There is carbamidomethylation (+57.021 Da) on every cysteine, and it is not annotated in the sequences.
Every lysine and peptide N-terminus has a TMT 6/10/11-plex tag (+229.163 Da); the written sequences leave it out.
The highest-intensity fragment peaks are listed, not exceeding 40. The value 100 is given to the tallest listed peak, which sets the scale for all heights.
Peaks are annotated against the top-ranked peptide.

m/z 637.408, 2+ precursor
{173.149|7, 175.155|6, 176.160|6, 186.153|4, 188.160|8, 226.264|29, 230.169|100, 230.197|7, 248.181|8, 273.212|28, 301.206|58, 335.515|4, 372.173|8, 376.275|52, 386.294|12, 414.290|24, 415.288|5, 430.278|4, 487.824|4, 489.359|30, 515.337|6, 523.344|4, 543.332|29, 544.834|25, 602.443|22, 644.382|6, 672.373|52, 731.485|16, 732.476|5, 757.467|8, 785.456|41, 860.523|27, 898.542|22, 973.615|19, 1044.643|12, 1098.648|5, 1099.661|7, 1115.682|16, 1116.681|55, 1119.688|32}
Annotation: 376.28 y1 +K, 489.36 y2 +L, 602.44 y3 +L, 731.49 y4 +E, 860.52 y5 +E, 973.62 y6 +I, 301.21 b1 +A, 414.29 b2 +I, 543.33 b3 +E, 672.37 b4 +E, 785.46 b5 +L, 898.54 b6 +L, 273.21 a1, 386.29 a2, 515.34 a3, 644.38 a4, 757.47 a5, 372.17 internal IEE, 230.17 cleaved tag
Match: AIEELLK, 95%
PTMs: only the fixed ones | Calculated mass: 1272.8059 Da | Bond coverage: 6 of 6 | Residues whose order the peaks leave open: none

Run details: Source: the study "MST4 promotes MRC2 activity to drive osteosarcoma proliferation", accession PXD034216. Biological source: Homo sapiens. Conditions of this sample: strain: SaOS-2; material: osteosarcoma cells; tmt mix: MST4 overexpression and empty vector control, three replicates each. Digestion: trypsin. Instrument = Orbitrap Fusion; fragmentation = HCD.